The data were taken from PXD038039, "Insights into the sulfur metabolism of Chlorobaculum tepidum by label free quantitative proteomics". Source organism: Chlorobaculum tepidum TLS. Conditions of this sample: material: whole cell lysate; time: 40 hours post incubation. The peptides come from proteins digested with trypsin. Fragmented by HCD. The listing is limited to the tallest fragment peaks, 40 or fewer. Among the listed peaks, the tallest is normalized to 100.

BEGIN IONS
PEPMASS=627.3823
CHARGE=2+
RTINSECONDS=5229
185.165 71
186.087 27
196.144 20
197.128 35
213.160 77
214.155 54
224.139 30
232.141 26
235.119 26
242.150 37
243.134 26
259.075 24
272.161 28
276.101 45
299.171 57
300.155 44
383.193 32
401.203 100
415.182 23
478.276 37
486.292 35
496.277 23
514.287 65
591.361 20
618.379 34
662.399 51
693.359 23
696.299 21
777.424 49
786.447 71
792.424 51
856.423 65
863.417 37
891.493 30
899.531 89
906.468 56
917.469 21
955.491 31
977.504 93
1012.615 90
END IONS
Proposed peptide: QIILSADRPIK
How sure: good, 90%
Modified residues: none
Theoretical neutral mass: 1252.7503 Da
Precursor mass error: -0.2 ppm
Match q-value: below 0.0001
Order not fixed by the main ion series: Q1-I2, S5-K11
Annotation: a2 214.155, b2-H2O 224.139, b2 242.150, internal LSA 272.161, prec-H2O(2+) 618.379, y7 786.447, y8 899.531, y9 1012.615
Likely co-fragmented peptide: M[Oxidation]QAEDAIFVGR/2 at m/z 626.80, with y2 232.141, b2 276.101, y4 478.276, y5 591.361, y6 662.399, y7 777.424, y8 906.468, y9 977.504